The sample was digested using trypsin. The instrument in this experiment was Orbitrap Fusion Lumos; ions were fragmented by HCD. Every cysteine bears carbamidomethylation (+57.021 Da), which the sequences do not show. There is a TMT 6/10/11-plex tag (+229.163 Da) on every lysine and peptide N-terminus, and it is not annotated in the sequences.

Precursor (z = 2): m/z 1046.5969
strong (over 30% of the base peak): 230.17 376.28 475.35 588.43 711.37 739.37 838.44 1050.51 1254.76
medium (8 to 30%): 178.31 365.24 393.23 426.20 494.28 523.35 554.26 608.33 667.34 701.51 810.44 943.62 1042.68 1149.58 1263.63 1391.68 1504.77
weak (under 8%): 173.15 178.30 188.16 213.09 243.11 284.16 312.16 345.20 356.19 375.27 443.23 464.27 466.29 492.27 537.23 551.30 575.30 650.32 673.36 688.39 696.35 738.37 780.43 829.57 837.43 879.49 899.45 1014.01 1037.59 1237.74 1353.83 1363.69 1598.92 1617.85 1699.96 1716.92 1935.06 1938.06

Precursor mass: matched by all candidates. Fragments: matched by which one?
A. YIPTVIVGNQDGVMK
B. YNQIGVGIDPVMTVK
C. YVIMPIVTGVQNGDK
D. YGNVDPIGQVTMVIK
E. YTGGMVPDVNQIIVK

Candidate E, YTGGMVPDVNQIIVK. b and y ions matched to peaks: 4 for A, 6 for B, 4 for C, 6 for D and 24 for E.

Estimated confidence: 0.99
Interpreted peaks: 213.09 (PD internal), 230.17 (whole tag), 243.11 (NQ internal), 312.16 (VPD internal), 356.19 (NQI internal), 365.24 (a_1), 376.28 (y_1), 393.23 (b_1), 426.20 (PDVN internal), 466.29 (a_2), 475.35 (y_2), 494.28 (b_2), 551.30 (b_3), 554.26 (PDVNQ internal), 588.43 (y_3), 608.33 (b_4), 667.34 (PDVNQI internal), 701.51 (y_4), 711.37 (a_5), 739.37 (b_5), 810.44 (a_6), 829.57 (y_5), 838.44 (b_6), 943.62 (y_6), 1037.59 (precursor-H2O^2+), 1042.68 (y_7), 1050.51 (b_8), 1149.58 (b_9), 1237.74 (y_9-NH3), 1254.76 (y_9), 1263.63 (b_10), 1353.83 (y_10), 1363.69 (a_11), 1391.68 (b_11), 1504.77 (b_12), 1598.92 (y_13), 1617.85 (b_13), 1699.96 (y_14), 1716.92 (b_14)